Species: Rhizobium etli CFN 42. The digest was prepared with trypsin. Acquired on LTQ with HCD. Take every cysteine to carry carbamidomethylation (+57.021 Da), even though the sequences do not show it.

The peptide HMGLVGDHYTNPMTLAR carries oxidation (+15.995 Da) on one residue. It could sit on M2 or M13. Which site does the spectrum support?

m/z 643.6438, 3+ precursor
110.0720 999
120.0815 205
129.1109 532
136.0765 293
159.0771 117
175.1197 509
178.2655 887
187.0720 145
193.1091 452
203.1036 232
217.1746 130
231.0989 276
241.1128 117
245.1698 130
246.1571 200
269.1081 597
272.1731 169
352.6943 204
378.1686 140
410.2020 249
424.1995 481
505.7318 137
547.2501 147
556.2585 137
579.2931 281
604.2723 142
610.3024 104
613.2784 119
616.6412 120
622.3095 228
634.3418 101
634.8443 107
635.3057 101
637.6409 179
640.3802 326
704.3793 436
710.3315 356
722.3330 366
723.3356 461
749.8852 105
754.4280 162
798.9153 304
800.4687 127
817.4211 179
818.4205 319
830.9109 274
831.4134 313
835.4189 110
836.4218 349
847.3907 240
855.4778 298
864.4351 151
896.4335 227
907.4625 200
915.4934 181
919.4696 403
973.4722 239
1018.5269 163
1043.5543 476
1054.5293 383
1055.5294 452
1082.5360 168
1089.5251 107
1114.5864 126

What is seen for b2+ at 269.1081, b8++ at 424.1995 and y6+ at 704.3793 fits M13 and does not fit M2. The peptide is HMGLVGDHYTNPM[Oxidation]TLAR, with the modification on M13.

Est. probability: 99%
Peaks accounted for:
110.0720 → Imm-H
136.0765 → Imm-Y
175.1197 → y1+
241.1128 → a2+
246.1571 → y2+
269.1081 → b2+
352.6943 → y6++
424.1995 → b8++
505.7318 → b9++
547.2501 → b10-H2O++
556.2585 → b10++
604.2723 → b11-H2O++
610.3024 → y10++
613.2784 → b11++
622.3095 → precursor-CH4SO+++
637.6409 → precursor-H2O+++
640.3802 → y6-CH4SO+
704.3793 → y6+
710.3315 → b7+
754.4280 → y7-CH4SO+
798.9153 → y15-CH4SO++
818.4205 → y7+
830.9109 → y15++
831.4134 → y15++ 13C
847.3907 → b8+
855.4778 → y8-CH4SO+
864.4351 → y16-CH4SO++
896.4335 → y16++
919.4696 → y8+
1082.5360 → y9+